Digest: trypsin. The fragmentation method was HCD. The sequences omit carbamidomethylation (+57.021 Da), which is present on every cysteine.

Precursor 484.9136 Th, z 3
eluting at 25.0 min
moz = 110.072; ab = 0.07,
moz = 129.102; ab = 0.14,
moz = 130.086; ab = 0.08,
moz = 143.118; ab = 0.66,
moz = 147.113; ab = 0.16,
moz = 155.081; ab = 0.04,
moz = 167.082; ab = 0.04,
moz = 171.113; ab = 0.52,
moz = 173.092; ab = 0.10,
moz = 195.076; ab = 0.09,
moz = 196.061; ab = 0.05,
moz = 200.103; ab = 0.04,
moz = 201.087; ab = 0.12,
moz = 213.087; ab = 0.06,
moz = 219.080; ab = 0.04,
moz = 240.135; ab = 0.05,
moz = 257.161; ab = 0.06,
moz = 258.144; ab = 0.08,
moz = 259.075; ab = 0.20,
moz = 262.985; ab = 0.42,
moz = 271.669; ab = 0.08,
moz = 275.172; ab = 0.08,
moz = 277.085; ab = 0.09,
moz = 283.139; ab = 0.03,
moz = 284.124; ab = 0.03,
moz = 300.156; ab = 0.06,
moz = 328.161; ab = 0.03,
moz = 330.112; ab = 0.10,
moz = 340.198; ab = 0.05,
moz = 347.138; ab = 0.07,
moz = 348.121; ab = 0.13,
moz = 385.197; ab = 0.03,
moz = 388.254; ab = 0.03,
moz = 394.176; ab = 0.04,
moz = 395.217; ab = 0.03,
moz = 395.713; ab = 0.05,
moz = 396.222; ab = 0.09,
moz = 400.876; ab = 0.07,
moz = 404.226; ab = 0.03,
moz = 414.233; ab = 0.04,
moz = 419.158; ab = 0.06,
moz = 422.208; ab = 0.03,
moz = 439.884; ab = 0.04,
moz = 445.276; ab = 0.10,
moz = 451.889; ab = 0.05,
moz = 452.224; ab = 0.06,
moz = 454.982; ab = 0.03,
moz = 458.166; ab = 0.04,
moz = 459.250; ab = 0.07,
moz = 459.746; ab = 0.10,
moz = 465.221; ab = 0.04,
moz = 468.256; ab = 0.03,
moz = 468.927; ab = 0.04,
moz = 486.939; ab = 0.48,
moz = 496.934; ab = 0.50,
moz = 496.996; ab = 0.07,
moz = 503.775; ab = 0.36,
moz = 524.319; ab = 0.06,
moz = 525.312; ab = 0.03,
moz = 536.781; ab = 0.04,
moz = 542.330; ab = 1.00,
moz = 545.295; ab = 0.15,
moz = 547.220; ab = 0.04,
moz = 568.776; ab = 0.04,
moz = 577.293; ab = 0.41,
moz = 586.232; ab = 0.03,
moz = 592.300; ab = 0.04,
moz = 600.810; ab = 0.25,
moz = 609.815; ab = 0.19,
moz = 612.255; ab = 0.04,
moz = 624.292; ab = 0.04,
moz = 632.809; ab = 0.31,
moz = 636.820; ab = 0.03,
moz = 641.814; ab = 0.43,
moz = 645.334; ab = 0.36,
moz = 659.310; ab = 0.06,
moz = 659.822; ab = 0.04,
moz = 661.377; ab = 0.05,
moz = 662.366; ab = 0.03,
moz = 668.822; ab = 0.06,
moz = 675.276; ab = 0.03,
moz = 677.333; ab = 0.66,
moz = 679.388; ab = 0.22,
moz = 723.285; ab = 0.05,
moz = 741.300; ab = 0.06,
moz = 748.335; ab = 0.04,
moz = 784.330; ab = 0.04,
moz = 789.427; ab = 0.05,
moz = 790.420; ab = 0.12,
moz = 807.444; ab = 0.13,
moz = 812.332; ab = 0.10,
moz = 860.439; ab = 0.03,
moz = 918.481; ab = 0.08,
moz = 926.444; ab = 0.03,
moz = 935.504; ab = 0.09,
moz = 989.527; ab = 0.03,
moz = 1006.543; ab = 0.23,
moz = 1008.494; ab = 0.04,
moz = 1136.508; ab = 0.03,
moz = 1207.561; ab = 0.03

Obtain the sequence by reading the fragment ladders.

The 3+ precursor ion, m/z 484.9136, has neutral mass 1451.719 Da.

Reading the y ions from the C-terminus, with water plus a proton (19.018) as the start:
y1 147.113: +128.095 = K
y2 275.172: +128.059 = Q
y3 388.254: +113.082 = L/I
y4 445.276: +57.022 = G
y5 542.330: +97.054 = P
y6 679.388: +137.058 = H
y7 807.444: +128.056 = Q
y8 935.504: +128.060 = Q
y9 1006.543: +71.039 = A
Step from the final y ion to the whole peptide (MH+): 446.18 = a gap (residues unknown)

From a start of one proton (1.007), the b ions read from the N-terminal end:
b2 171.113: +170.106 = maybe A + V, or G + L/I; order not shown
b3 300.156: +129.043 = E

b 300.156 plus y 1006.543 differs from the neutral mass plus two protons by 147.03 = M(+15.99)

Partial sequence: (170.106 Da)EM(ox)AQQHPGLQK. L stands for leucine or isoleucine, which have the same mass.

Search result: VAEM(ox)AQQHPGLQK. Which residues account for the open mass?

Gap 170.106 -> VA (170.106)
Whole peptide: calculated 1451.719 Da, measured 1451.719.

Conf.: 99%
Fragment assignments: [(542.330, "y5"), (143.118, "a2"), (677.333, "y12^2"), (171.113, "b2"), (641.814, "y11^2"), (577.293, "y10^2"), (503.775, "y9^2"), (645.334, "y12-CH4SO^2"), (632.809, "y11-H2O^2"), (1006.543, "y9"), (679.388, "y6"), (259.075, "int(EM(ox)-H2O)"), (609.815, "y11-CH4SO^2"), (147.113, "y1"), (545.295, "y10-CH4SO^2"), (129.102, "y1-H2O"), (348.121, "int(AEM(ox))"), (807.444, "y7"), (790.420, "y7-NH3"), (201.087, "int(AE)"), (330.112, "int(AEM(ox)-H2O)"), (445.276, "y4"), (173.092, "int(AE-CO)"), (459.746, "y8-NH3^2"), (396.222, "int(PGLQ)"), (277.085, "int(EM(ox))"), (935.504, "y8"), (130.086, "y1-NH3"), (258.144, "y2-NH3"), (918.481, "y8-NH3"), (275.172, "y2"), (271.669, "y5^2"), (347.138, "int(M(ox)AQ)"), (110.072, "immonium H"), (300.156, "b3"), (257.161, "y2-H2O"), (452.224, "y12^3 13C"), (668.822, "y12-NH3^2"), (419.158, "int(AEM(ox)A)"), (395.713, "y7-NH3^2"), (451.889, "y12^3"), (340.198, "y6^2"), (568.776, "y10-NH3^2"), (155.081, "int(PG)"), (200.103, "int(AQ)"), (465.221, "int(AQQH)"), (219.080, "int(M(ox)A)"), (404.226, "y7^2"), (468.256, "y8^2"), (388.254, "y3"), (662.366, "y6-NH3"), (385.197, "y10^3"), (328.161, "int(AQQ)")]